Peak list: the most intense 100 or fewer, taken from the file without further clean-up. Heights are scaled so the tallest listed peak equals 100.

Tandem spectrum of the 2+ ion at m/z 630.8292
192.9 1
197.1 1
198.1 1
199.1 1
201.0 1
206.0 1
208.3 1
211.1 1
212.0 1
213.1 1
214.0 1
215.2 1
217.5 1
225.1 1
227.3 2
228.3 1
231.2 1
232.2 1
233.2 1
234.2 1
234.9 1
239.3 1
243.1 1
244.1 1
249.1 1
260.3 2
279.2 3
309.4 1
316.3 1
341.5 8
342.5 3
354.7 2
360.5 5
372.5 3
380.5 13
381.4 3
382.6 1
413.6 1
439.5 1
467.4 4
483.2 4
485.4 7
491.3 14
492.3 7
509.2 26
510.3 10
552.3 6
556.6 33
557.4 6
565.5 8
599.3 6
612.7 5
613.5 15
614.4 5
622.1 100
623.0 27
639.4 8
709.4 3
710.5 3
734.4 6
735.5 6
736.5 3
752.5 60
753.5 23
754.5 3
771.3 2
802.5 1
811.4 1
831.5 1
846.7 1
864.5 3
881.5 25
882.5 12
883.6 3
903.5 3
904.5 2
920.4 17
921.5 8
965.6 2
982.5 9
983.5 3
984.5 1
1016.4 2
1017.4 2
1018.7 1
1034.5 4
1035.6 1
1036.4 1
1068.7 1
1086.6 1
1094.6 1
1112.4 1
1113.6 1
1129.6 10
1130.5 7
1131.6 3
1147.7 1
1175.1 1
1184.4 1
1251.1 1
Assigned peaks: 279.2 = y2 | 509.2 = y4 | 709.4 = y6 | 920.4 = y8 | 1034.5 = y9 | 227.3 = b2 | 552.3 = b5 | 639.4 = b6 | 752.5 = b7 | 881.5 = b8 | 982.5 = b9 | 1129.6 = b10 | 491.3 = y4-H2O | 903.5 = y8-NH3 | 734.4 = b7-H2O | 735.5 = b7-NH3 | 864.5 = b8-NH3 | 965.6 = b9-NH3 | 622.1 = precursor-H2O^2 | 510.3 = y4 isotope | 736.5 = b7-NH3 isotope | 753.5 = b7 isotope | 882.5 = b8 isotope | 904.5 = y8-NH3 isotope | 921.5 = y8 isotope | 983.5 = b9 isotope | 1035.6 = y9 isotope
Proposed sequence: LINPNSIETM(ox)L
How sure: secure
PTMs: oxidation on M10; Theoretical neutral mass: 1259.6431 Da; Share of listed intensity explained: 63%; Cleavages seen: 8 of 10; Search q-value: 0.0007; Protein: Uncharacterized PIN and TRAM-domain containing protein slr1972 (slr1972, P74117)

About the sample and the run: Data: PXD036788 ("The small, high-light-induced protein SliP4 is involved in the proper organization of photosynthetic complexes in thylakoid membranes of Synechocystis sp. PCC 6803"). The sample was taken from Synechocystis sp. PCC 6803. The protein sample was treated with trypsin for digestion. These spectra were measured on LTQ Orbitrap Velos. Fragment masses are of low resolution, good to about 0.5 m/z.